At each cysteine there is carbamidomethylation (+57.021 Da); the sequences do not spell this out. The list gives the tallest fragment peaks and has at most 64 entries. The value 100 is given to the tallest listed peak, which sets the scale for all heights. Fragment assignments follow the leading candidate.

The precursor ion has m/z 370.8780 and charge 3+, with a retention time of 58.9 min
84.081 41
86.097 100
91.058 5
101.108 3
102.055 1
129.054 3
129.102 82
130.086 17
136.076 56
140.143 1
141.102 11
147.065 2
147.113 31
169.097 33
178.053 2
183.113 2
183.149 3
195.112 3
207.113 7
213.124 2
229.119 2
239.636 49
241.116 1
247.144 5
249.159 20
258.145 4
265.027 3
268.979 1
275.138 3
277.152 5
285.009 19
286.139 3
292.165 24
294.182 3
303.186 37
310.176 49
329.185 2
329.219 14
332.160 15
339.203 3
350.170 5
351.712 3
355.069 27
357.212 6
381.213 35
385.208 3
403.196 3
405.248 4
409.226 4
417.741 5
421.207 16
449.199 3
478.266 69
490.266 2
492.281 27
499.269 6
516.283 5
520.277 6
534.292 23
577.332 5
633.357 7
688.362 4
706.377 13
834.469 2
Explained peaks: y1 147.11 | y2 310.18 | y3 381.21 | y4 478.27 | y4++ 239.64 | y5 577.33 | y6 706.38 | y7 834.47 | y7++ 417.74 | y8++ 499.27 | b2 277.15 | b3 405.25 | b4 534.29 | b5 633.36 | y1-H2O 129.10 | y1-NH3 130.09 | y2-H2O 292.17 | y6-H2O 688.36 | y7-NH3++ 409.23 | y8-H2O++ 490.27 | b4-H2O 516.28 | a2 249.16 | int(PA-CO) 141.10 | int(PA) 169.10 | int(EV) 229.12 | int(KE) 258.15 | int(PAY) 332.16 | int(KEV-H2O) 339.20 | int(KEV) 357.21 | int(YKE-H2O) 403.20 | int(YKE) 421.21 | int(YKEV) 520.28 | Imm-K-NH3 84.08 | Imm-L/I 86.10 | Imm-K 101.11 | Imm-E 102.06 | Imm-Y 136.08
Interpretation: LYKEVPAYK
Confidence: 0.99
Mods: none | Molecular formula: C54H83N11O14 | Monoisotopic mass: 1109.6121 Da | Intensity explained: 80%

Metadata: Organism of origin: Drosophila melanogaster. Sample conditions: material: whole larvae lysate; extract: anti-Myc immunoprecipitation. Digestion: trypsin. What were the spectra measured on? Q Exactive.